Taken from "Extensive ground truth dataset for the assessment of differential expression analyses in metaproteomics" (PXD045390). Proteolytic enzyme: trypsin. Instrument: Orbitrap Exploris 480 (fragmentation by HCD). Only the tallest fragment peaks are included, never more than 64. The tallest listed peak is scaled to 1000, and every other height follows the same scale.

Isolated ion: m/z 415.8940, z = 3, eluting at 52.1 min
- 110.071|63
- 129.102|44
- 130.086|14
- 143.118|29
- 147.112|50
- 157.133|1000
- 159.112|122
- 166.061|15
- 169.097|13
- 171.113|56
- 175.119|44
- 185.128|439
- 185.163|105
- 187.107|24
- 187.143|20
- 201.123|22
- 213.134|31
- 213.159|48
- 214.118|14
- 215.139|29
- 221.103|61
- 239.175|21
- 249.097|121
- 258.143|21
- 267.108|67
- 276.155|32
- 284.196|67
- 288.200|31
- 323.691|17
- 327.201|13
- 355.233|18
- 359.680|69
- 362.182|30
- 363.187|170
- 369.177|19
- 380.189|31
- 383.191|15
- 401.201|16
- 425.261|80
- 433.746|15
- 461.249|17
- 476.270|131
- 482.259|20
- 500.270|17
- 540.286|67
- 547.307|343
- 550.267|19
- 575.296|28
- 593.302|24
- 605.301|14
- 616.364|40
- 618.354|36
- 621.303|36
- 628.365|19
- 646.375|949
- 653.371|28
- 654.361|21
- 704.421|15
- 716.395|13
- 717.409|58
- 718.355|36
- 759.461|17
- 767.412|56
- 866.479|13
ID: EHIVNLDHLR (confidence 90%)
Molecular formula: C54H88N18O16
Calculated monoisotopic mass: 1244.6626 Da
Precursor error: -1.9 ppm
Matched intensity: 15%
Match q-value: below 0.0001
Neutral mass: 1244.660 Da
Order taken from the database: E1-H2
What each peak is:
- 249.097: b2-H2O
- 425.261: y3
- 267.108: b2
- 540.286: y4
- 110.071: Imm-H
- 767.412: y6
- 175.119: y1
- 288.200: y2
- 213.134: y3++
- 380.189: b3
- 362.182: b3-H2O
- 575.296: b5-H2O
- 653.371: y5
- 593.302: b5
- 461.249: b4-H2O
- 433.746: y7++
- 866.479: y7